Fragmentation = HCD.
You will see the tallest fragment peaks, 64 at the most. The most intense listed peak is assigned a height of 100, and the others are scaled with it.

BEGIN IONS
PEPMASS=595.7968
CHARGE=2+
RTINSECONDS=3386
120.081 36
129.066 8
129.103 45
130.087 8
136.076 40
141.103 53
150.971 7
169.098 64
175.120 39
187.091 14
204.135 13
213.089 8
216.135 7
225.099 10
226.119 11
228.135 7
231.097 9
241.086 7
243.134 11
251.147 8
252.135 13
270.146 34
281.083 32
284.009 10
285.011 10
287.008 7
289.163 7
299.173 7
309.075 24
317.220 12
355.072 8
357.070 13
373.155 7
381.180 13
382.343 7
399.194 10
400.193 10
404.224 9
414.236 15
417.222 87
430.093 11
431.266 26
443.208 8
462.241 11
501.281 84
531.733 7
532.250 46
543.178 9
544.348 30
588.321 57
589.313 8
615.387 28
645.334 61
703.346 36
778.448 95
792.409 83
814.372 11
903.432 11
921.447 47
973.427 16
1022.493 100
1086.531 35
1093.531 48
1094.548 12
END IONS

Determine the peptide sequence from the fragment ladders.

The precursor ion (m/z 595.7968, charge 2+) has a neutral mass of 1189.579 Da.

y ions read from the C-terminal end; the starting point is water plus a proton (19.018):
y1 175.120: +156.102 = R
y2 289.163: +114.043 = N
y3 417.222: +128.059 = Q
y4 532.250: +115.028 = D
y5 645.334: +113.084 = L/I
y6 792.409: +147.075 = F
y7 921.447: +129.038 = E
y8 1022.493: +101.046 = T
y9 1093.531: +71.038 = A
End of the y ladder to MH+: 97.06 = P

Stepping through the b ions from the N-terminus, beginning from a proton (1.007):
b2 169.098: +168.091 = tentatively A + P, order unknown
b3 270.146: +101.048 = T

The spectrum matches PATEFLDQNR, whose calculated mass is 1189.573 Da. Caveat: nothing in these steps tells L from I.

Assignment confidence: almost certain
Peak annotations: 120.081 immonium F, 141.103 a2, 169.098 b2, 175.120 y1, 213.089 internal-TE-H2O, 231.097 internal-TE, 252.135 b3-H2O, 270.146 b3, 289.163 y2, 381.180 b4-H2O, 400.193 y3-NH3, 417.222 y3, 532.250 y4, 645.334 y5, 792.409 y6, 903.432 y7-H2O, 921.447 y7, 1022.493 y8, 1093.531 y9